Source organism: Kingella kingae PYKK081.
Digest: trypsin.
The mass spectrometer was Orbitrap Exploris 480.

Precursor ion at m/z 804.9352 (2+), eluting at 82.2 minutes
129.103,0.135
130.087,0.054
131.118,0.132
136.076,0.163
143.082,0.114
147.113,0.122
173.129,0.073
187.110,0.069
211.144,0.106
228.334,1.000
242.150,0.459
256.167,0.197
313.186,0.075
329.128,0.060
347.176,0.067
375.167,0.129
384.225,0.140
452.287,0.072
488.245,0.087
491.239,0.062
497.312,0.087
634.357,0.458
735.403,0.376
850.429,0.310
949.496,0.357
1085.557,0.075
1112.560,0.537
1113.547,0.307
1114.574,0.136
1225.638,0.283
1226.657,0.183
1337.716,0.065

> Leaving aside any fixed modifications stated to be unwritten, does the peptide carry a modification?
No reportable modification.

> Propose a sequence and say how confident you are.
AALQLYVDTPNYLK (firm)

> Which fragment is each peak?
[(147.113, "y1"), (634.357, "y5"), (735.403, "y6"), (850.429, "y7"), (949.496, "y8"), (1112.560, "y9"), (1225.638, "y10"), (143.082, "b2"), (256.167, "b3"), (384.225, "b4"), (497.312, "b5"), (129.103, "y1-H2O"), (130.087, "y1-NH3"), (242.150, "LQ internal"), (313.186, "ALQ internal"), (375.167, "PNY internal"), (136.076, "imm. Y")]

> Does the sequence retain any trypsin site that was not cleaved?
Zero.